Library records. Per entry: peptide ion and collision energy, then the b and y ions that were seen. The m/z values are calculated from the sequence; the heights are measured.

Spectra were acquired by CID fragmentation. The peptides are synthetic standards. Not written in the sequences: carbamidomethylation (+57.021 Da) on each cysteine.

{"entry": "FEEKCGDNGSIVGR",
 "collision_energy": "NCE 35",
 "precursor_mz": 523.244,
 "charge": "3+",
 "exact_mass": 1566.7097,
 "mz_array": [166.11,175.12,222.65,232.14,266.17,277.12,331.21,347.65,351.70,376.16,406.16,409.21,433.67,437.72,444.29,490.69,517.74,519.20,531.32,534.26,562.72,581.79,588.35,619.26,646.31,668.80,694.29,697.31,702.39,710.83,751.31,817.42,866.33,874.44,980.38,1034.47,1037.40,1124.43,1237.52],
 "intensity_array": [1,2,2,9,1,26,39,1,3,1,6,1,6,1,32,12,1,1,15,1,12,9,17,7,100,3,1,1,13,14,1,1,5,1,1,1,1,2,1],
 "assignment": ["y3^2+","y1","y4^2+","y2","y5^2+","b2","y3","b5^2+","y7^2+","b6^2+","b3","y8^2+","b7^2+","y9^2+","y4","b8^2+","y10^2+","b9^2+","y5","b4","b10^2+","y11^2+","y6","b11^2+","y12^2+","b12^2+","b5","b13^2+","y7","y13^2+","b6","y8","b7","y9","b8","y10","b9","b10","b11"]}

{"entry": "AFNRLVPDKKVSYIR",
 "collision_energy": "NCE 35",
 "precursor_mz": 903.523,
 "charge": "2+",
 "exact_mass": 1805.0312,
 "mz_array": [288.20,333.16,447.28,451.27,457.25,489.26,504.80,521.30,538.30,553.32,585.34,602.34,634.88,637.37,659.40,678.39,701.41,737.45,759.92,765.46,794.47,798.46,816.47,868.00,893.56,913.49,1008.58,1041.58,1105.64,1169.68,1204.70,1268.75,1317.79,1355.78,1518.84,1587.93,1631.93],
 "intensity_array": [1,1,1,2,1,11,1,1,4,1,5,7,1,4,1,1,26,6,4,5,4,2,13,2,43,100,2,4,38,5,9,2,13,1,1,1,6],
 "assignment": ["y2","b3","y7^2+","y3","b8^2+","b4","y8^2+","b9^2+","y4","y9^2+","b10^2+","b5","b11^2+","y5","y11^2+","b12^2+","b6","y12^2+","b13^2+","y6","y13^2+","b7","b14^2+","y14^2+","y7","b8","y8","b9","y9","b10","y10","b11","y11","b12","b13","y13","b14"]}

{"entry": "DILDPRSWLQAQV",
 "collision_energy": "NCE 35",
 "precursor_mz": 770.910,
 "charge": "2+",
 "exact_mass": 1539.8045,
 "mz_array": [229.12,246.14,317.18,342.20,355.70,399.21,445.24,457.23,494.27,542.80,548.79,554.28,558.32,600.31,612.82,648.34,656.85,710.38,744.40,797.42,831.44,983.49,987.54,1084.59,1096.58,1199.62,1224.64,1295.67,1312.70,1423.73,1425.78],
 "intensity_array": [16,10,17,16,1,1,22,39,1,16,3,2,18,9,47,93,100,15,9,9,8,34,2,93,76,36,78,65,5,1,1],
 "assignment": ["b2","y2","y3","b3","b6^2+","b7^2+","y4","b4","y8^2+","y9^2+","b9^2+","b5","y5","y10^2+","b10^2+","b11^2+","y11^2+","b6","y6","b7","y7","b8","y8","y9","b9","y10","b10","b11","y11","b12","y12"]}

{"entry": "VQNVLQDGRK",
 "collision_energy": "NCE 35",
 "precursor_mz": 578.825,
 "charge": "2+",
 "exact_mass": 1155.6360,
 "mz_array": [228.13,302.16,303.21,342.18,358.71,360.24,408.24,441.25,465.26,475.26,505.77,529.29,554.33,603.32,682.39,716.40,797.42,815.47,854.44,929.52,1010.54,1057.57],
 "intensity_array": [31,1,1,35,3,34,1,23,41,26,3,27,10,40,4,100,13,25,1,78,8,1],
 "assignment": ["b2","y5^2+","y2","b3","y6^2+","y3","y7^2+","b4","y8^2+","y4","b9^2+","y9^2+","b5","y5","b6","y6","b7","y7","b8","y8","b9","y9"]}

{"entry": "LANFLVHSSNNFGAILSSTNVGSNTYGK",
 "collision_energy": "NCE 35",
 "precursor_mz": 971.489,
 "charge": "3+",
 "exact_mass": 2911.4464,
 "mz_array": [299.17,335.16,367.20,398.23,413.21,446.24,468.25,470.23,485.26,542.28,559.32,564.27,582.29,599.30,607.79,658.39,664.33,669.32,672.84,701.35,720.87,726.34,736.87,756.39,784.90,793.41,795.45,825.41,849.95,858.43,882.48,893.47,915.46,936.98,939.45,987.51,1015.99,1040.50,1059.51,1083.56,1127.53,1166.09,1177.57,1197.60,1214.56,1307.65,1327.65,1344.67,1364.67,1400.19,1401.69,1440.73,1472.73,1511.77,1568.79,1585.81,1698.90,1785.93,1872.96],
 "intensity_array": [1,1,7,1,1,1,11,2,1,1,4,4,11,3,3,5,7,31,6,12,7,100,49,7,24,65,4,36,67,10,11,63,10,16,49,7,1,24,2,4,38,11,2,19,64,1,24,10,1,1,2,6,10,2,2,13,9,2,1],
 "assignment": ["b3","y6^2+","y3","b7^2+","y8^2+","b4","y4","y9^2+","b9^2+","b10^2+","b5","y11^2+","y5","b11^2+","y12^2+","b6","y13^2+","y6","b12^2+","b13^2+","y14^2+","y7","b14^2+","y15^2+","y16^2+","b15^2+","b7","y8","b16^2+","y17^2+","b8","b17^2+","y18^2+","b18^2+","y9","b19^2+","y20^2+","y10","y21^2+","b10","y11","b23^2+","y23^2+","b11","y12","y25^2+","y13","b12","y26^2+","y27^2+","b13","y14","b14","y15","y16","b15","b16","b17","b18"]}

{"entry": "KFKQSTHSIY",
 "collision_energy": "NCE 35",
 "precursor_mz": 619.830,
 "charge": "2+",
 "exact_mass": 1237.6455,
 "mz_array": [182.08,276.17,295.17,310.18,354.17,382.20,404.27,429.24,472.75,482.25,519.26,529.29,532.32,555.78,619.36,620.30,707.34,720.40,835.39,857.46,944.49,963.49,1057.58,1110.56],
 "intensity_array": [1,4,2,1,1,1,3,4,10,1,4,100,3,9,1,1,3,3,3,11,5,6,1,7],
 "assignment": ["y1","b2","y2","b5^2+","y6^2+","y3","b3","b7^2+","b8^2+","y8^2+","y4","b9^2+","b4","y9^2+","b5","y5","y6","b6","y7","b7","b8","y8","b9","y9"]}

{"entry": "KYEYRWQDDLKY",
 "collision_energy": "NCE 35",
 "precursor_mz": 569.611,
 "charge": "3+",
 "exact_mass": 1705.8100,
 "mz_array": [182.08,211.11,212.13,292.17,310.18,327.16,391.19,421.21,423.26,463.73,484.23,527.76,538.29,584.27,585.27,642.79,643.81,653.31,699.33,708.33,740.37,763.38,781.37,789.86,926.45,967.45,1054.51,1123.55,1169.54,1284.56,1286.62,1397.65],
 "intensity_array": [20,1,1,3,7,1,1,5,31,3,4,6,14,7,8,86,43,5,81,29,2,56,11,100,3,1,1,1,1,1,1,1],
 "assignment": ["y1","b3^2+","y3^2+","b2","y2","y5^2+","y6^2+","b3","y3","b6^2+","y7^2+","b7^2+","y4","b4","b8^2+","b9^2+","y9^2+","y5","b10^2+","y10^2+","b5","b11^2+","y6","y11^2+","b6","y7","b7","y8","b8","b9","y9","b10"]}

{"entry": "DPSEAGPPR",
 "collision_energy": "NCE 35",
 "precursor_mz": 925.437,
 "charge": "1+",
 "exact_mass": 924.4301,
 "mz_array": [369.22,426.25,497.28,557.22,626.33,654.27,713.36,751.33,810.41],
 "intensity_array": [1,1,4,1,1,1,2,1,100],
 "assignment": ["y3","y4","y5","b6","y6","b7","y7","b8","y8"]}

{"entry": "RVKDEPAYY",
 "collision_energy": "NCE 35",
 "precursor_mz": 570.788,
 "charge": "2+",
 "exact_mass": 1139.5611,
 "mz_array": [182.08,250.15,256.18,314.67,345.14,363.20,384.27,398.72,416.18,443.20,480.25,499.30,513.23,628.34,642.28,725.39,757.30,796.43,885.40,959.49,984.47],
 "intensity_array": [3,1,3,1,33,3,7,13,3,5,100,37,16,29,9,4,1,51,1,8,1],
 "assignment": ["y1","b4^2+","b2","b5^2+","y2","b6^2+","b3","b7^2+","y3","y7^2+","b8^2+","b4","y4","b5","y5","b6","y6","b7","y7","b8","y8"]}

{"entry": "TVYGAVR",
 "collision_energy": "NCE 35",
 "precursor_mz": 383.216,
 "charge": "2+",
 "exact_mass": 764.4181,
 "mz_array": [175.12,201.12,274.19,283.16,332.69,345.22,364.19,402.25,421.21,492.25,565.31,591.31,664.38],
 "intensity_array": [1,36,1,4,1,1,3,7,1,1,100,1,1],
 "assignment": ["y1","b2","y2","y5^2+","y6^2+","y3","b3","y4","b4","b5","y5","b6","y6"]}

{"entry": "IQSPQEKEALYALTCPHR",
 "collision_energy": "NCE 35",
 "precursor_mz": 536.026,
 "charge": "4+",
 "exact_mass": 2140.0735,
 "mz_array": [175.12,190.43,205.12,224.11,242.15,261.80,285.13,285.48,312.18,329.18,335.66,377.53,392.20,401.21,406.22,409.23,426.23,427.72,444.22,470.74,506.26,509.25,529.94,554.29,562.80,565.79,569.26,572.62,601.31,604.97,644.33,656.33,665.83,676.67,679.85,683.34,729.88,736.39,783.39,786.92,794.40,811.43,854.43,858.43,906.96,915.46,940.47,950.47,1011.51,1014.50,1017.49,1124.59,1201.61,1358.70],
 "intensity_array": [4,1,2,1,21,3,4,4,2,4,8,2,8,1,3,27,2,7,4,3,4,14,6,5,4,4,19,6,5,23,17,4,15,31,36,100,4,3,7,1,4,3,6,2,1,1,1,1,1,1,1,1,1,1],
 "assignment": ["y1","y4^3+","y3^2+","y5^3+","b2","y6^3+","y4^2+","y7^3+","y2","b3","y5^2+","y9^3+","y6^2+","y10^3+","b7^2+","y3","b4","y7^2+","y11^3+","b8^2+","b9^2+","y8^2+","y13^3+","b5","b10^2+","y9^2+","y4","y14^3+","y10^2+","y15^3+","b11^2+","b17^3+","y11^2+","y17^3+","b12^2+","b6","y12^2+","b13^2+","y6","b14^2+","y13^2+","b7","y7","y14^2+","y15^2+","b16^2+","b8","y16^2+","b9","y17^2+","y8","b10","y10","b12"]}

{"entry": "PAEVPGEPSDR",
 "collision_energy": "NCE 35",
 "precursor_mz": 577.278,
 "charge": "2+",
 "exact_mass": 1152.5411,
 "mz_array": [169.10,175.12,290.15,298.14,302.14,377.18,379.18,397.21,428.71,474.23,493.23,494.26,528.75,551.28,603.27,660.29,680.33,757.35,777.38,856.42,864.41,979.44,985.46,1056.50],
 "intensity_array": [2,1,1,18,1,1,2,40,1,8,1,2,1,1,1,3,5,100,1,7,1,1,6,1],
 "assignment": ["b2","y1","y2","b3","y5^2+","y3","y7^2+","b4","y8^2+","y4","y9^2+","b5","y10^2+","b6","y5","y6","b7","y7","b8","y8","b9","b10","y9","y10"]}

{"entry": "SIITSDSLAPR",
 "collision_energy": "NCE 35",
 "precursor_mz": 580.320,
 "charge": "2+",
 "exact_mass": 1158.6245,
 "mz_array": [175.12,201.12,272.17,272.17,314.21,343.21,373.20,415.26,423.72,456.29,480.26,502.29,543.32,617.31,658.35,704.35,745.38,817.43,846.43,888.47,959.52,985.52],
 "intensity_array": [9,23,100,100,30,90,2,18,1,11,89,7,14,11,26,9,64,49,78,89,66,7],
 "assignment": ["y1","b2","y5^2+","y2","b3","y3","y7^2+","b4","y8^2+","y4","y9^2+","b5","y5","b6","y6","b7","y7","b8","y8","b9","y9","b10"]}

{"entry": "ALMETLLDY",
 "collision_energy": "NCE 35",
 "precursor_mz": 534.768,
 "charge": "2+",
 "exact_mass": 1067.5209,
 "mz_array": [182.08,185.13,297.11,316.17,410.19,445.21,523.28,546.26,624.32,659.34,753.37,772.43,884.41,887.45],
 "intensity_array": [75,9,51,4,37,32,18,10,32,45,9,100,3,97],
 "assignment": ["y1","b2","y2","b3","y3","b4","y4","b5","y5","b6","y6","b7","y7","b8"]}